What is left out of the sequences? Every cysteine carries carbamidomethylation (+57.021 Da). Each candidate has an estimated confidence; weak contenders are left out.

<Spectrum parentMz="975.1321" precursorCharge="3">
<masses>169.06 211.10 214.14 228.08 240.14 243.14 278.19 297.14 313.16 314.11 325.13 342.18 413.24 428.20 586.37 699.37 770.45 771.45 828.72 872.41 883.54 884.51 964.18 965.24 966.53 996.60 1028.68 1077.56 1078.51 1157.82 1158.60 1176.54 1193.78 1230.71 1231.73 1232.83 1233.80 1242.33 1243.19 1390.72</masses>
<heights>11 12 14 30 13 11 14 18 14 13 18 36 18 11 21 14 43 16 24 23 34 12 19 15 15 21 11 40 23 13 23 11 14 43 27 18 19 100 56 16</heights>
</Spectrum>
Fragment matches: 586.37 [y5], 699.37 [y6 +L], 770.45 [y7 +A], 883.54 [y8 +I], 996.60 [y9 +L], 1230.71 [y11 +PH], 1390.72 [y12 +C], 964.18 [y16²⁺], 1028.68 [y17²⁺ +E], 1193.78 [y21²⁺], 1242.33 [y22²⁺ +P], 828.72 [y22³⁺], 228.08 [b2 +VQ], 342.18 [b4 +GG], 1077.56 [b20²⁺], 211.10 [b2-NH3], 325.13 [b4-NH3], 413.24 [a5], 771.45 [y7 isotope], 884.51 [y8 isotope], 1231.73 [y11 isotope]
Top candidate: VQGGVPAGSDEYEDECPHLIALSSLNR(+10.01)
Posterior probability: 99%
Modifications: a heavy SILAC label on R27
Precursor error: +1.8 ppm
Backbone bonds with an ion: 13 of 26
From protein: Serine/threonine-protein kinase RIO2 (RIOK2, Q9BVS4)
Protein positions: 434-460
Taxon: Homo sapiens
Neutral mass: 2922.374 Da
Residues whose order the peaks leave open: V1-Q2, A7-D10, Y12-E15, P17-H18, S23-R27

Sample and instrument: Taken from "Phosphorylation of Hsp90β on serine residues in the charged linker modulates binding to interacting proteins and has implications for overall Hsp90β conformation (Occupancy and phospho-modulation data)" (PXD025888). Species sampled: Homo sapiens. Spectra were acquired on Orbitrap Fusion. Low-resolution MS/MS; allow 0.5 m/z on fragment masses.